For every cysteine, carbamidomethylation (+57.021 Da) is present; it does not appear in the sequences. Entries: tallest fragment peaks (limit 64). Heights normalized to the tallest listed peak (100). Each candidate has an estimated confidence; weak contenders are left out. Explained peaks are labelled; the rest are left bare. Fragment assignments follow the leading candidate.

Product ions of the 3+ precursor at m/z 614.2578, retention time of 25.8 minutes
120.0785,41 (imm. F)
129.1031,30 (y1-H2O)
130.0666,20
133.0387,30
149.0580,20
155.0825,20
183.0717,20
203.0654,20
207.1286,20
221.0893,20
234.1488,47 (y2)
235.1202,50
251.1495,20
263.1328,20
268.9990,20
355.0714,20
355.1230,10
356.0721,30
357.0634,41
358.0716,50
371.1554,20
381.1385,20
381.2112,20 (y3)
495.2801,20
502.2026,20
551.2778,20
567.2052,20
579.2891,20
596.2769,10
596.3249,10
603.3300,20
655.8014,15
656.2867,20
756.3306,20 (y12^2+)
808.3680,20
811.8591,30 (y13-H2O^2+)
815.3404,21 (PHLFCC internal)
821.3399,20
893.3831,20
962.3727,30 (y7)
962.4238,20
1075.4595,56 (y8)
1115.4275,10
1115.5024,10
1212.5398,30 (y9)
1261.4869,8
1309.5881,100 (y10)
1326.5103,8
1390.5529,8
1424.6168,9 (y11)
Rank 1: EAESDPHLFCCNFSK [0.99]
Formula: C78H113N21O27S2; Calculated monoisotopic mass: 1839.7556 Da; Precursor error: -2.2 ppm; Share of listed intensity explained: 36%; Species: Cicer arietinum; Order not shown by the fragments: E1-E3, F9-N12, S14-K15

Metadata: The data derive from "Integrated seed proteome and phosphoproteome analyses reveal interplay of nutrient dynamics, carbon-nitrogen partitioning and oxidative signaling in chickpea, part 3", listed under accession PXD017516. The material is from Cicer arietinum. The peptides come from proteins digested with trypsin. Tandem mass spectra were obtained on TripleTOF 6600.